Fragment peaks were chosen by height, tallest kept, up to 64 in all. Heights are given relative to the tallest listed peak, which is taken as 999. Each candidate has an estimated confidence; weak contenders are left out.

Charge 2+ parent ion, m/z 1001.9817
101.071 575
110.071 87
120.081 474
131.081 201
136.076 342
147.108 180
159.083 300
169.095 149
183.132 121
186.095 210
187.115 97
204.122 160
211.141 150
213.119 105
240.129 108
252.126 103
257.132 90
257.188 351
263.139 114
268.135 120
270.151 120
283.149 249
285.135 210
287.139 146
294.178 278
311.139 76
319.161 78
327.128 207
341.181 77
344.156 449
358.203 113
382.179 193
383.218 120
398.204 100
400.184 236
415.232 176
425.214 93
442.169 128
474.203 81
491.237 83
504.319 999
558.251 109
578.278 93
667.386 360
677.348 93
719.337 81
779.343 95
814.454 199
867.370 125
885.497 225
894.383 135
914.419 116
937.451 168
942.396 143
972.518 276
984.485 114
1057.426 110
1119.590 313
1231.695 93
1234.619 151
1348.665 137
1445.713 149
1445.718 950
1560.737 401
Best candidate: SAQGVDPNDFSAFYPLFK (almost certain)
Molecular formula: C94H131N21O28
Precursor mass error: +0.8 ppm
Share of listed intensity explained: 53%
Bonds covered: 13 of 17
Precursor neutral mass: 2001.949 Da
Specificity: one end was not made by the enzyme
Residues whose order the peaks leave open: S1-Q3, P15-L16, F17-K18
Fragment matches:
294.178 → y_2
504.319 → y_4
667.386 → y_5
814.454 → y_6
885.497 → y_7
972.518 → y_8
1119.590 → y_9
1234.619 → y_10
1348.665 → y_11
1445.713 → y_12
1560.737 → y_13
287.139 → b_3
344.156 → b_4
558.251 → b_6
914.419 → y_16-NH3++
327.128 → b_4-NH3
425.214 → b_5-H2O
131.081 → a_2
311.139 → FY internal
382.179 → AFY internal
400.184 → QGVD internal
474.203 → PNDF internal
101.071 → imm Q
120.081 → imm F
136.076 → imm Y

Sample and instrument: Protease: trypsin.